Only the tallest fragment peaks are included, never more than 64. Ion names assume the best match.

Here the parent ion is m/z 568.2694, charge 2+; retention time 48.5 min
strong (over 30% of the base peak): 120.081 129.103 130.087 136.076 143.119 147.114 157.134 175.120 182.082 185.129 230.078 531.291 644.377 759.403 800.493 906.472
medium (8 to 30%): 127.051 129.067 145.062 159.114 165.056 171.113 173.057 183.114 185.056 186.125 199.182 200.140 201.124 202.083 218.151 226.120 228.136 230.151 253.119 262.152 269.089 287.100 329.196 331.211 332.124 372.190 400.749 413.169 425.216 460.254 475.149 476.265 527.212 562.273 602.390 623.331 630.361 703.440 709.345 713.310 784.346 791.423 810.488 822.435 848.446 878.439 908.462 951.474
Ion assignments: 120.081 immonium F | 175.120 y1 | 202.083 a2 | 230.078 b2 | 331.211 y3 | 460.254 y4 | 475.149 b4-NH3 | 531.291 y5 | 644.377 y6 | 759.403 y7 | 906.472 y8
Candidates, best first:
1) DNFDIAEGVR, 99%
Mods: none
Chemical formula: C48H74N14O18
Calculated monoisotopic mass: 1134.5306 Da
Precursor mass error: -5.5 ppm
Intensity explained: 30%
From protein: 2'-5'-oligoadenylate synthase 2 (OAS2, P29728)
Location: 240-249
Taxon: Homo sapiens
Residues whose order the peaks leave open: D1-N2, G8-V9
Probable co-eluting peptide: ASEGPAFFPGR (2+, m/z 568.28): 329.196 y3 | 476.265 y4 | 623.331 y5 | 791.423 y7 | 848.446 y8

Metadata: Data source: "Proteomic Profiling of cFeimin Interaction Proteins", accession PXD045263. This one is from Homo sapiens. The study searches for proteins that bind cFeimin in human skeletal muscle cells. Flag-tagged cFeimin was overexpressed by adenoviral infection in HSkMC cells, pulled down with anti-Flag beads after 48 h of differentiation, and two SDS-PAGE gel regions were analysed by mass spectrometry. Recorded for this sample: strain: HSkMC; material: skeletal muscle cells; genotype: overexpression of Flag-tagged cFeimin; treatment: adenoviral infection; bait Flag-cFeimin; time: 48 h differentiation; extract: anti-Flag (DYKDDDK) agarose pull-down; fraction: gel region 50-75 kDa. Peptides were generated by digestion with trypsin. The peptide ions were fragmented by HCD; the mass spectrometer was Orbitrap Fusion.